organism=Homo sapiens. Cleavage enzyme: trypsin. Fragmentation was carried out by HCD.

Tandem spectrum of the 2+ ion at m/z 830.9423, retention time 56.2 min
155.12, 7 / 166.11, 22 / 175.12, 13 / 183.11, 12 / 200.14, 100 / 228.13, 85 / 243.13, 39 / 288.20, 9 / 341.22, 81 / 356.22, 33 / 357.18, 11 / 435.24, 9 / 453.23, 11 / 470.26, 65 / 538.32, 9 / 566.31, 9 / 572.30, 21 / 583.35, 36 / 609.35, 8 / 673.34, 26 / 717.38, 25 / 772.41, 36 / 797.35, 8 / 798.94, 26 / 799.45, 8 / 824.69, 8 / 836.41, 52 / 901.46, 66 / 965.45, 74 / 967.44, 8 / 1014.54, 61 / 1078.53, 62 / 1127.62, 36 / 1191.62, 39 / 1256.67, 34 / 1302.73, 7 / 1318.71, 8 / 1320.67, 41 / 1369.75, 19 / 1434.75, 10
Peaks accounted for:
m/z 175.12: y1 +R
m/z 288.20: y2 +L
m/z 435.24: y3 +M[Oxidation]
m/z 572.30: y4 +H
m/z 673.34: y5 +T
m/z 836.41: y6 +Y
m/z 965.45: y7 +E
m/z 1078.53: y8 +I
m/z 1191.62: y9 +L
m/z 1320.67: y10 +E
m/z 717.38: y11^2 +L
m/z 228.13: b2 +NL
m/z 341.22: b3 +L
m/z 470.26: b4 +E
m/z 583.35: b5 +L
m/z 609.35: y5-64
m/z 772.41: y6-64
m/z 901.46: y7-64
m/z 1014.54: y8-64
m/z 1127.62: y9-64
m/z 1256.67: y10-64
m/z 1369.75: y11-64
m/z 453.23: b4-17
m/z 200.14: a2
m/z 798.94: precursor-64^2
m/z 243.13: internal-LE
m/z 356.22: internal-LLE
Candidate sequences:
1. NLLELIEYTHM[Oxidation]LR (confident, 99%)
Modified residues: oxidation on M11; Precursor mass error: +2.8 ppm; Explained intensity: 90%; Taxon: Homo sapiens; Precursor neutral mass: 1659.870 Da